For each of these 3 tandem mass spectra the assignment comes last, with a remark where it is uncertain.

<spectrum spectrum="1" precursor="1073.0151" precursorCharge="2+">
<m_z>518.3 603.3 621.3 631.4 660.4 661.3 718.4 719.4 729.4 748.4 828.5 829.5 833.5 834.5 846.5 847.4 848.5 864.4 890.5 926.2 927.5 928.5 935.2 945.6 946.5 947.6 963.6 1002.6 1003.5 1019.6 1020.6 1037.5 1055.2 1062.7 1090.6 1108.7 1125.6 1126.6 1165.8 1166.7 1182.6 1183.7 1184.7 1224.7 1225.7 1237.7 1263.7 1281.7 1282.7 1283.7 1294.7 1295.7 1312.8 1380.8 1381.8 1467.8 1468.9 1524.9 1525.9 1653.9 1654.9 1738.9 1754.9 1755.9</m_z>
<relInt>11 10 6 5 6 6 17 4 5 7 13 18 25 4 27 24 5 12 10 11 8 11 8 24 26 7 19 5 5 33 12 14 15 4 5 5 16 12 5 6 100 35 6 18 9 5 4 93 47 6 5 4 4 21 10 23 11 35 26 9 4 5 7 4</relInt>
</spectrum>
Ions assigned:
518.3: y4
631.4: y5 +L
718.4: y6 +S
833.5: y7 +D
1019.6: y8 +E[Carbamidomethyl]
1182.6: y9 +Y
1281.7: y10 +V
1380.8: y11 +V
1467.8: y12 +S
1524.9: y13 +G
1653.9: y14 +E
1754.9: y15 +T
935.2: y16(2+) +N
621.3: b5
864.4: b8 +GSV
963.6: b9 +V
1312.8: b11 +YE[Carbamidomethyl]
1002.6: y8-NH3
1263.7: y10-H2O
926.2: y16-H2O(2+)
603.3: b5-H2O
660.4: b6-H2O
748.4: b7-NH3
846.5: b8-H2O
945.6: b9-H2O
946.5: b9-NH3
1108.7: b10-H2O
1294.7: b11-H2O
1738.9: b15-H2O
719.4: y6 13C
834.5: y7 13C
947.6: b9-NH3 13C
1020.6: y8 13C
1183.7: y9 13C
1282.7: y10 13C
1381.8: y11 13C
1468.9: y12 13C
1525.9: y13 13C
1654.9: y14 13C
1755.9: y15 13C
Proposed peptide: IYNTEGSVVYE[Carbamidomethyl]DSLELEK
Posterior probability: 0.85

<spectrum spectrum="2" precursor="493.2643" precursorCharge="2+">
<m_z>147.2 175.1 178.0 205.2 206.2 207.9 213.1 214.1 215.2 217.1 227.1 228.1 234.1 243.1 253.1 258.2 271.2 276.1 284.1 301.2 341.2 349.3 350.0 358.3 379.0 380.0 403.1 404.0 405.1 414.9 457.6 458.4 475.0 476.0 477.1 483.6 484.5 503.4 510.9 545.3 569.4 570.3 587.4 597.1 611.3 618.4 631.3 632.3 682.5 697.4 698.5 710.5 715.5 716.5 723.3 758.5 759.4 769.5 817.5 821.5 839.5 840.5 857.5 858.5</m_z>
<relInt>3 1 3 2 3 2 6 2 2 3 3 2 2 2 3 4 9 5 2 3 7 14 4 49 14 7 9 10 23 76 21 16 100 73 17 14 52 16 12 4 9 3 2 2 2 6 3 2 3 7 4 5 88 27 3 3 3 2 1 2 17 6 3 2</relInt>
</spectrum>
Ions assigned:
147.2: y1 +K
276.1: y2 +E
503.4: y4 +KV
618.4: y5 +D
715.5: y6 +P
358.3: y6(2+)
414.9: y7(2+) +L
271.2: b2 +[Formyl]-EL
611.3: b5 +PDK
710.5: b6 +V
839.5: b7 +E
258.2: y2-H2O
697.4: y6-H2O
349.3: y6-H2O(2+)
253.1: b2-H2O
821.5: b7-H2O
484.5: precursor-H2O(2+)
716.5: y6 13C
840.5: b7 13C
Proposed peptide: [Formyl]-ELPDKVEK
Posterior probability: 0.80

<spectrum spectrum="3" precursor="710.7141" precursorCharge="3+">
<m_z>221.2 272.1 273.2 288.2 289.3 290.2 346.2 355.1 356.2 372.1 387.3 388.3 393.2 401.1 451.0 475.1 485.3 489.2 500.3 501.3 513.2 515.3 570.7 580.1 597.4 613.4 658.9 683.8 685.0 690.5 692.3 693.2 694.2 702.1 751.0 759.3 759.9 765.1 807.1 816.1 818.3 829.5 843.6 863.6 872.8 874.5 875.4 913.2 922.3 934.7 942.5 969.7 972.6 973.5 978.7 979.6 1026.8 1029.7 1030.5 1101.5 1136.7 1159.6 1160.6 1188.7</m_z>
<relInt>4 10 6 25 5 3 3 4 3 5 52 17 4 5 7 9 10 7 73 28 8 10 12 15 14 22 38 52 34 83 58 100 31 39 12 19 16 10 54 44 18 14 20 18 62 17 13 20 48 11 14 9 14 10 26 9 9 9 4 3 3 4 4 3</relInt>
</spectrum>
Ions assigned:
288.2: y2 +IR
387.3: y3 +V
500.3: y4 +L
613.4: y5 +L
843.6: y7 +ET
972.6: y8 +E
1101.5: y9 +E
1188.7: y10 +S
829.5: b8
942.5: b9 +L
1029.7: b10 +S
515.3: b10(2+)
580.1: b11(2+) +E
759.3: b14(2+) +EET
816.1: b15(2+) +L
872.8: b16(2+) +L
922.3: b17(2+) +V
978.7: b18(2+) +I
807.1: b15-H2O(2+)
863.6: b16-H2O(2+)
913.2: b17-H2O(2+)
969.7: b18-H2O(2+)
388.3: y3 13C
501.3: y4 13C
973.5: y8 13C
1030.5: b10 13C
Proposed peptide: TGGQDKIELSEEETLLVIR
Posterior probability: 0.99

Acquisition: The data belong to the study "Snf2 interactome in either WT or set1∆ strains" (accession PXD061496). Sample species: Saccharomyces cerevisiae. Snf2-GFP nanobody pull-downs; proteins stacked in NuPAGE gel, in-gel trypsin digestion. Cleaved with trypsin. The peptides were measured on Orbitrap Fusion. Fragment masses are of low resolution, good to about 0.5 m/z.